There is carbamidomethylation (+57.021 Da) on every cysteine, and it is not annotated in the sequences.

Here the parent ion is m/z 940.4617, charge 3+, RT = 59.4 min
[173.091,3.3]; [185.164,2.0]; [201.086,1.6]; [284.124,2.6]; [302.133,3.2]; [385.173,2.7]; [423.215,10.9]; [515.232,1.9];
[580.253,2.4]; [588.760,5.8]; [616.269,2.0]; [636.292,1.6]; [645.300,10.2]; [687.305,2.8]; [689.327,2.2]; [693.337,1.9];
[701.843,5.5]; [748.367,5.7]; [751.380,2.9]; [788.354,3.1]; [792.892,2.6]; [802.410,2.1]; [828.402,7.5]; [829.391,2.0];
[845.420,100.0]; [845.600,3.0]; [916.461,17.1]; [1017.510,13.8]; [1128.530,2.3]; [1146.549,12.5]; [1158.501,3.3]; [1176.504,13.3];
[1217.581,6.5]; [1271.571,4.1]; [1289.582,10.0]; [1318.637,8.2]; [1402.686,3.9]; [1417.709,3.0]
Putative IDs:
#1 ATNGSGQATSTAELLVTAETAPPNFSQR - confident, 99%
Mods: none
Formula: C118H191N35O45
Backbone bonds with an ion: 14 of 27
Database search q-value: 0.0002
From protein: Titin (Ttn, A2ASS6)
Residues: 82-109
Protein's organism: Mus musculus
Annotation: 173.091 (b2); 201.086 (internal-AE); 284.124 (internal-TAE-H2O); 302.133 (internal-TAE); 423.215 (y7++); 616.269 (b7); 687.305 (b8); 748.367 (y6); 788.354 (b9); 828.402 (y7-NH3); 845.420 (y7); 916.461 (y8); 1017.510 (y9); 1128.530 (y10-H2O); 1146.549 (y10); 1158.501 (b13-H2O); 1176.504 (b13); 1217.581 (y11); 1271.571 (b14-H2O); 1289.582 (b14); 1318.637 (y12); 1402.686 (b15); 1417.709 (y13)

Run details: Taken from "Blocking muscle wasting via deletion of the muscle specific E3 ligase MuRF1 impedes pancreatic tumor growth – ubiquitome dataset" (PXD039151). The sample comes from Mus musculus. Recorded for this sample: material: tibialis anterior muscle (pooled); extract: diGly (K-ε-GG) ubiquitin remnant peptide enrichment. The sample was digested using trypsin. MS/MS on Orbitrap Fusion Lumos, fragmentation by HCD.